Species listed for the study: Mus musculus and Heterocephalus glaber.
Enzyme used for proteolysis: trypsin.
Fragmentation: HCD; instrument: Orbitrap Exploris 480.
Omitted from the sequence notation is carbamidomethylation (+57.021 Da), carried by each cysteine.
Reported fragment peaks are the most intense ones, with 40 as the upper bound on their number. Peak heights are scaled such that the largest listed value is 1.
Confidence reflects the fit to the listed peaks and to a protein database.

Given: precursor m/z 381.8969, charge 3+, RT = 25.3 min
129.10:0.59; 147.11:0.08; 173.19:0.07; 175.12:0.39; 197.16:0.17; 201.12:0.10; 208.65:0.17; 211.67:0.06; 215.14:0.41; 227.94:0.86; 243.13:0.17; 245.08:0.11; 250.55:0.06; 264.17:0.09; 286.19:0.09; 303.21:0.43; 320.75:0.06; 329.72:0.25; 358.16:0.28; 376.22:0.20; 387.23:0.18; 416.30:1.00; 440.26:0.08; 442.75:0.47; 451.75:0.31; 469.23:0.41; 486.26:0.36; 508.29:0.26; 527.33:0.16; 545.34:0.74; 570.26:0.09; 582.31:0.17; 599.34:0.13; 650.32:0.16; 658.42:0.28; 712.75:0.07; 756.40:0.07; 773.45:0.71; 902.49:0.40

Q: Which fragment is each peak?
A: y3 416.30; y4 545.34; y6 773.45; y7-H2O++ 442.75; y2 303.21; b4-NH3 469.23; internal LE-CO 215.14; y7 902.49; y1 175.12; b4 486.26; y7++ 451.75; y5 658.42; internal LED 358.16; y8++ 508.29; y5++ 329.72; p-NH3+++ 376.22; y6++ 387.23; internal LE 243.13; b5-NH3 582.31; y3++ 208.65; y4-H2O 527.33; b5 599.34; internal ED 245.08; y4-H2O++ 264.17; y2-NH3 286.19

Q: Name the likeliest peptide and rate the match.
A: KLEDLELKR
How sure: almost certain

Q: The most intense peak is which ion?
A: The peak at m/z 416.30 is assigned to y3, which represents the last 3 residues (LKR), charge 1+.